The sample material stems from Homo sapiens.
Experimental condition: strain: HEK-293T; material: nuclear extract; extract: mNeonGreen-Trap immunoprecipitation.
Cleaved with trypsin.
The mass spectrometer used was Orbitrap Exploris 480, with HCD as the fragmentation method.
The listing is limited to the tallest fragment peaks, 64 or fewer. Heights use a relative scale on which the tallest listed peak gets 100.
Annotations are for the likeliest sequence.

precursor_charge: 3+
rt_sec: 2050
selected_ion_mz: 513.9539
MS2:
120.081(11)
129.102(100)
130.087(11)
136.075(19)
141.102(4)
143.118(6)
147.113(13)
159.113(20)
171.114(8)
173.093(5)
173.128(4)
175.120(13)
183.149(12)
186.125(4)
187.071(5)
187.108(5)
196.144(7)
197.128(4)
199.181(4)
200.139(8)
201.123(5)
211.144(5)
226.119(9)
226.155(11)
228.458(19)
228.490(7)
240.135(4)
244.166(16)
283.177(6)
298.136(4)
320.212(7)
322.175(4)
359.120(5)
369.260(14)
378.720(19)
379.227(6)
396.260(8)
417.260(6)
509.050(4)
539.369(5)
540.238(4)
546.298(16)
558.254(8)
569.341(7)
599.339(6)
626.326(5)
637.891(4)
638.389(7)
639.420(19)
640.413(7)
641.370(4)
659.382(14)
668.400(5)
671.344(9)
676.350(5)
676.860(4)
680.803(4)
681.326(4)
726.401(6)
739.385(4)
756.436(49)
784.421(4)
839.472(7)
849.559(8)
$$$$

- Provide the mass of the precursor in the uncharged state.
  The expression (m/z − 1.00728) × 3 evaluates to 1538.840 Da.

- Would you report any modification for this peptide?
  No, there is none to report.

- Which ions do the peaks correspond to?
  m/z 175.12: y1
m/z 200.14: b2
m/z 359.12: int END
m/z 378.72: y6^2+
m/z 417.26: y3
m/z 540.24: b5-18
m/z 546.30: y4
m/z 558.25: b5
m/z 641.37: y5-18
m/z 659.38: y5
m/z 671.34: b6
m/z 726.40: y12-17^2+
m/z 756.44: y6
m/z 784.42: b7

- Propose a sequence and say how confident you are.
  #1 AKENDLLPLEKNR, 99%

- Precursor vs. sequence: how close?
  theoretical_mz=513.9545; error=-1.2 ppm.

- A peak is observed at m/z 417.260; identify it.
  The peak at m/z 417.260 comes from y3, that is, the last 3 residues (KNR), charge 1+.

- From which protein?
  Splicing factor, suppressor of white-apricot homolog (SFSWAP, Q12872), residues 585 to 597.

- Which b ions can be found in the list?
  b2, b5, b6 and b7.